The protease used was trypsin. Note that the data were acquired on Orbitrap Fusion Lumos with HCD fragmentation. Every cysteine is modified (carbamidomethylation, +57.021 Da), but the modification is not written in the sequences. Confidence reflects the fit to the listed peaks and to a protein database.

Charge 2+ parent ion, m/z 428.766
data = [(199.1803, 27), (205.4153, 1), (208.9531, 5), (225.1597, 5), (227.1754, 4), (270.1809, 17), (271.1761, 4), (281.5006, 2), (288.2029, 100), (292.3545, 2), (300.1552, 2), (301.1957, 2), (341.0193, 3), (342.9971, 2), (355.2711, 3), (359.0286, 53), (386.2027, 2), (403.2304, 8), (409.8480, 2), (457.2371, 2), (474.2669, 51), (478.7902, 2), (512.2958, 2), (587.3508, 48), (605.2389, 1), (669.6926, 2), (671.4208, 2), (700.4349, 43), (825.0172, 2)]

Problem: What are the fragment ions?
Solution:
m/z 288.2029: y2 +IR
m/z 403.2304: y3 +D
m/z 474.2669: y4 +A
m/z 587.3508: y5 +I
m/z 700.4349: y6 +L
m/z 270.1809: b3 +GVL
m/z 271.1761: y2-17
m/z 386.2027: y3-17
m/z 457.2371: y4-17
m/z 199.1803: internal LI-28
m/z 227.1754: internal LI
m/z 300.1552: internal IAD

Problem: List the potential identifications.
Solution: GVLIADIR
Probability correct: 0.99

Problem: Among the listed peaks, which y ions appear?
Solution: y2, y3, y4, y5 and y6.